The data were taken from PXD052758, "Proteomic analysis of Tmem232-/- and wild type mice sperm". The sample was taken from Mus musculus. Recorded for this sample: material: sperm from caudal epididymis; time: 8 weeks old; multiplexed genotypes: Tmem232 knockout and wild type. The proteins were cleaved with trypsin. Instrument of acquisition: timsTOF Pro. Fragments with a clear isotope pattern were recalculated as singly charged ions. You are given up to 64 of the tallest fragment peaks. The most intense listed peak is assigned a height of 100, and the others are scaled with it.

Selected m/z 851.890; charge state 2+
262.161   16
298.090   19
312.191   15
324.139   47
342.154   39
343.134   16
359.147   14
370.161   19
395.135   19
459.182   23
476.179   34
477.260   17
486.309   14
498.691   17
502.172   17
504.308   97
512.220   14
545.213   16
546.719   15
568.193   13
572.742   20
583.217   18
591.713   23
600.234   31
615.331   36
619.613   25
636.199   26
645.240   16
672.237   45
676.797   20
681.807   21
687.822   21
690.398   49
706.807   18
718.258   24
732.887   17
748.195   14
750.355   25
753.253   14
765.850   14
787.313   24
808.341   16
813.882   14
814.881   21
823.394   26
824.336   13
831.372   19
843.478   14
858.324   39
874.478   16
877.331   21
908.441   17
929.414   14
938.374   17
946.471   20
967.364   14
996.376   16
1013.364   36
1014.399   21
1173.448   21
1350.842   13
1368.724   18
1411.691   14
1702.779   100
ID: GFHC[Carbamidomethyl]ESSAHWPIFK
Certainty: 90%
Modifications: carbamidomethylation on C4; Chemical formula: C79H107N21O20S; Share of listed intensity explained: 34%; Backbone bonds with an ion: 5 of 13; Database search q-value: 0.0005; Protein: Eukaryotic translation initiation factor 3 subunit B (Eif3b, Q8JZQ9); Location: 406-419; Precursor neutral mass: 1701.765 Da
Explained peaks:
mz,ion
504.308,y_4+
690.398,y_5+ +W
823.394,y_13++
342.154,b_3+ +GFH
718.258,b_6+ +C[Carbamidomethyl]ES
1013.364,b_9+ +SAH
600.234,b_10++ +W
814.881,y_13-NH3++
324.139,b_3-H2O+
858.324,b_8-H2O+
1702.779,precursor+